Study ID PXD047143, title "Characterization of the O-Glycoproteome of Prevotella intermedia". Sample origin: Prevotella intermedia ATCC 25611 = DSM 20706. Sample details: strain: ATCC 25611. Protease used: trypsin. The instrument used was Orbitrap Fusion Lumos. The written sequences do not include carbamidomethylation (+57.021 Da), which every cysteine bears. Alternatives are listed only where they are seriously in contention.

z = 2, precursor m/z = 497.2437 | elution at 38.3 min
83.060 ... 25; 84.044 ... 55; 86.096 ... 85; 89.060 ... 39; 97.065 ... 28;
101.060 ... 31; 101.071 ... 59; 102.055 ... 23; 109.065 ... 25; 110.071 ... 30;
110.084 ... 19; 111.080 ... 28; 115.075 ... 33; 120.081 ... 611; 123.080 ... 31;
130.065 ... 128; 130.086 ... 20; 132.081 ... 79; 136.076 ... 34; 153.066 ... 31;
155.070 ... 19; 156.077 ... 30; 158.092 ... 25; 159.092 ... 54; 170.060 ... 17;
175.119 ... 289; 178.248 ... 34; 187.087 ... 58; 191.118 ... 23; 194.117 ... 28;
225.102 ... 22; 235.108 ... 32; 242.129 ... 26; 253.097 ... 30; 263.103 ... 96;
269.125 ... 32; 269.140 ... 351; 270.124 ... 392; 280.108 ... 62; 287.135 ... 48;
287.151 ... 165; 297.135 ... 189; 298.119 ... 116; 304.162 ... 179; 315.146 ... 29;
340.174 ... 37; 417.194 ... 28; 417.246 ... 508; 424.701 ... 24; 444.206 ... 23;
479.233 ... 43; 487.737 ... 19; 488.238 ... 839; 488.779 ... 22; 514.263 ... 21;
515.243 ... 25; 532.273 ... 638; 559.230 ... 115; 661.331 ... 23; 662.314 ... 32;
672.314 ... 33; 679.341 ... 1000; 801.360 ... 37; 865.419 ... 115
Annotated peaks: 679.341 -> y5, 488.238 -> p-18^2, 532.273 -> y4, 120.081 -> immonium F, 417.246 -> y3, 175.119 -> y1, 297.135 -> b2-18, 304.162 -> y2, 287.151 -> a2, 298.119 -> b2-17, 865.419 -> y6, 559.230 -> b4-18, 263.103 -> int(FD), 86.096 -> immonium L/I, 101.071 -> a1, 84.044 -> immonium E-18, 159.092 -> immonium W, 287.135 -> y2-17, 801.360 -> b6-18, 340.174 -> y5^2, 672.314 -> b5-18, 235.108 -> int(FD-28), 662.314 -> y5-17, 315.146 -> b2, 158.092 -> y1-17, 515.243 -> y4-17, 424.701 -> y6-17^2, 102.055 -> immonium E, 661.331 -> y5-18, 444.206 -> b3-18, 514.263 -> y4-18
Likeliest peptide: QWFDIER [99%]
Mods: none
Cleavages seen: 6 of 6
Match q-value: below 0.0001
Measured neutral mass: 992.473 Da
Order not fixed by the main ion series: none